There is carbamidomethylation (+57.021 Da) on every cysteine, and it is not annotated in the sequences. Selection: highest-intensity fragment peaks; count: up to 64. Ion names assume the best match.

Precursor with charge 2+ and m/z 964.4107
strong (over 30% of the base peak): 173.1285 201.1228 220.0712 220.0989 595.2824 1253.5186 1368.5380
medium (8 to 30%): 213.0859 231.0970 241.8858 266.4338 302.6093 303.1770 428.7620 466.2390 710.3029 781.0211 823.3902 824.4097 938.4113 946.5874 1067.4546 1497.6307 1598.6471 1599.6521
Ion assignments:
- 303.18: y2 +QR
- 466.24: y3 +Y
- 595.28: y4 +E
- 710.30: y5 +D
- 823.39: y6 +I
- 938.41: y7 +D
- 1067.45: y8 +E
- 1253.52: y10 +GE
- 1368.54: y11 +D
- 1598.65: y13 +TE
- 201.12: b2 +TV
- 173.13: a2
- 213.09: ET-H2O internal
- 231.10: ET internal
- 1599.65: y13 iso1
Candidate: TVETEDGEEDIDEYQR
Confidence in the match: 99%
Mods: none
Formula: C78H118N20O37
Precursor error: +5.3 ppm
Matched intensity: 62%
Bonds covered: 11 of 15
From protein: Cell division control protein 4 (CDC4, P07834)

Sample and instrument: This one is from Saccharomyces cerevisiae. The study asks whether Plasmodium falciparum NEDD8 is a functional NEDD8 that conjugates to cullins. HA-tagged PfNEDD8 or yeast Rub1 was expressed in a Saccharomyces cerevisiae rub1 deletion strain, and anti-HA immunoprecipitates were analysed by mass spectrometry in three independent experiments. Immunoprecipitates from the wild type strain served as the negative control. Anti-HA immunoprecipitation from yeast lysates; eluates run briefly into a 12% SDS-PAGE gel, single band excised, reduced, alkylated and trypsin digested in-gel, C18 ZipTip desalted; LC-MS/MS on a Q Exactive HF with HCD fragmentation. Sample conditions: strain: BY4741; material: anti-HA immunoprecipitate of cell lysate; genotype: rub1 deletion expressing HA-tagged yeast Rub1; treatment: anti-HA immunoprecipitation; medium: YPD; extract: in-gel tryptic digest. Digestion of the proteins employed trypsin. Note that the data were acquired on Q Exactive HF with HCD fragmentation.